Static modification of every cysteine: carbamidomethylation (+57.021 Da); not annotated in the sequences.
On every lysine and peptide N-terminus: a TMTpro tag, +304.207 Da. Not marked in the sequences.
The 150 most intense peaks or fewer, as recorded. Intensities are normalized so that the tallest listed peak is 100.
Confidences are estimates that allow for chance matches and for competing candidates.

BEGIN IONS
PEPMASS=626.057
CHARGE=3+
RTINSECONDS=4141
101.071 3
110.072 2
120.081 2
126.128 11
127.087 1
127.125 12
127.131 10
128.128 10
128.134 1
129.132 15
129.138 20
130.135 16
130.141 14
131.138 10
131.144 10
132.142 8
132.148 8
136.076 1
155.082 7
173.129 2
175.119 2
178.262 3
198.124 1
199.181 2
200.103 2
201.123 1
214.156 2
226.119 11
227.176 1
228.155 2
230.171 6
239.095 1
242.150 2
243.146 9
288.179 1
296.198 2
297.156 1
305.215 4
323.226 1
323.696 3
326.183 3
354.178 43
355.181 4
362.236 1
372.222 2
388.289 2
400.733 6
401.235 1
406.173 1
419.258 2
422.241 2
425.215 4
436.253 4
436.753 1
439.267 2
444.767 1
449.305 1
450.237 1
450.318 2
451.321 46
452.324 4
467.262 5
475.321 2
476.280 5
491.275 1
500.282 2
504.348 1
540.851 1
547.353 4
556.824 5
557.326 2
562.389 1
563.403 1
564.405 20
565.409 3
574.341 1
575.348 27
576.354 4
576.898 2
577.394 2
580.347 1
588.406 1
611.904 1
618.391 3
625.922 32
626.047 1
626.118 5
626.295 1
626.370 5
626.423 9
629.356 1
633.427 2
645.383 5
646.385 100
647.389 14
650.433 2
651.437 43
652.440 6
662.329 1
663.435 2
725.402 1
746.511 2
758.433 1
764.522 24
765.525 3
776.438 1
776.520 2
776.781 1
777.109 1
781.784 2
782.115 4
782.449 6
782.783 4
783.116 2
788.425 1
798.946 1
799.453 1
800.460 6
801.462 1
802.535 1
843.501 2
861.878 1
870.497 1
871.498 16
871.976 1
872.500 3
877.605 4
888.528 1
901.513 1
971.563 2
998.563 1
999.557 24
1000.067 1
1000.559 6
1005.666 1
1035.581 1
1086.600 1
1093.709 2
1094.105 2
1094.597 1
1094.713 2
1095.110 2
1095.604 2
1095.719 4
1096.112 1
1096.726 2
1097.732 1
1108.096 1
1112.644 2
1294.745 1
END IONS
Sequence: NGVAPGAQILSIK
Posterior probability: 99%
Other contenders: none
Chemical formula: C72[13C]14H148N18[15N]4O23
Calculated mass: 1875.1439 Da
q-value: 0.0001
Residues the ladder does not order: P5-G6
Assignments: {"646.385": "b4", "451.321": "y1", "651.437": "y3", "354.178": "int. PGAQ", "575.348": "b3", "999.557": "b8", "764.522": "y4", "129.138": "reporter", "564.405": "y2", "130.135": "reporter", "871.498": "b7", "129.132": "reporter", "647.389": "b4 isotope", "130.141": "reporter", "127.125": "reporter", "226.119": "int. APG", "126.128": "reporter", "128.128": "reporter", "131.138": "reporter", "127.131": "reporter", "131.144": "reporter", "132.142": "reporter", "132.148": "reporter", "155.082": "int. PG", "782.449": "b6-H2O", "800.460": "b6", "652.440": "y3 isotope", "1000.559": "b8 isotope", "467.262": "int. PGAQI", "476.280": "b2", "547.353": "a3", "452.324": "y1 isotope", "877.605": "y5", "355.181": "int. PGAQ isotope", "305.215": "intact tag", "576.354": "b3 isotope", "101.071": "imm. Q", "765.525": "y4 isotope", "618.391": "a4", "872.500": "b7 isotope", "565.409": "y2 isotope", "1112.644": "b9", "419.258": "b1", "746.511": "y4-H2O", "633.427": "y3-H2O", "214.156": "int. QI-CO", "843.501": "a7", "971.563": "a8", "199.181": "int. IL-CO", "200.103": "int. AQ", "173.129": "int. LS-CO", "242.150": "int. QI", "201.123": "int. LS", "629.356": "b4-NH3", "227.176": "int. IL", "801.462": "b6 isotope", "128.134": "reporter", "127.087": "int. PG-CO", "297.156": "int. APGA", "580.347": "int. PGAQIL", "1005.666": "y6", "1294.745": "b11-H2O"}

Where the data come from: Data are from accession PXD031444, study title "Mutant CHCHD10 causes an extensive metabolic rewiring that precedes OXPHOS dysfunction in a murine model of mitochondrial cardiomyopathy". Material from Mus musculus was analysed. Conditions of this sample: material: heart. Protease for the digest: trypsin. Fragmentation was carried out by HCD, with Orbitrap Fusion Lumos as the instrument.